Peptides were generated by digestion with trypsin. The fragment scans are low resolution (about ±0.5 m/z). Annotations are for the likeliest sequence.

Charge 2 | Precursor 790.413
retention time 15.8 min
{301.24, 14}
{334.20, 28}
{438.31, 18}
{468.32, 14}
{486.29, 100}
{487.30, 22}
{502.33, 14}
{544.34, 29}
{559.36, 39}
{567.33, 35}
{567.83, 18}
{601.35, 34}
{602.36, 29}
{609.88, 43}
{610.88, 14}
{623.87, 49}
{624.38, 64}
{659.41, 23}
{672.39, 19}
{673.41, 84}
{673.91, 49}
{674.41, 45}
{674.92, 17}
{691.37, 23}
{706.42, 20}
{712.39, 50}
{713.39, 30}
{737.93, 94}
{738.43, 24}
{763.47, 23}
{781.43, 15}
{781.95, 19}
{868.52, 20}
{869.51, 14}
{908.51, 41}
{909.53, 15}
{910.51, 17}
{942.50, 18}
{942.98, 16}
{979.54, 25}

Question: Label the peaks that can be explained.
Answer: 334.20 [y3 +VES], 544.34 [y5 +PI], 601.35 [y6 +G], 672.39 [y7 +A], 868.52 [y9 +PV], 486.29 [b4], 712.39 [b6 +PE], 908.51 [b8 +PV], 979.54 [b9 +A], 567.33 [b11++ +GP], 623.87 [b12++ +I], 673.41 [b13++ +V], 737.93 [b14++ +E], 468.32 [b4-H2O], 487.30 [b4 M+1], 713.39 [b6 M+1], 909.53 [b8 M+1]

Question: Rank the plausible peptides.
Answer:
1. KEEVPEPVAGPIVES (prob. 99%)

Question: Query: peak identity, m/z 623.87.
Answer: The annotation at m/z 623.87 is b12++, which stands for the first 12 residues (KEEVPEPVAGPI), charge 2+.

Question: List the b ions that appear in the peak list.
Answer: b4, b6, b8, b9, b11, b12, b13 and b14.

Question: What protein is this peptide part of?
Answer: Cruciform DNA-recognizing protein 1 (CRP1, P38845), residues 251 to 265.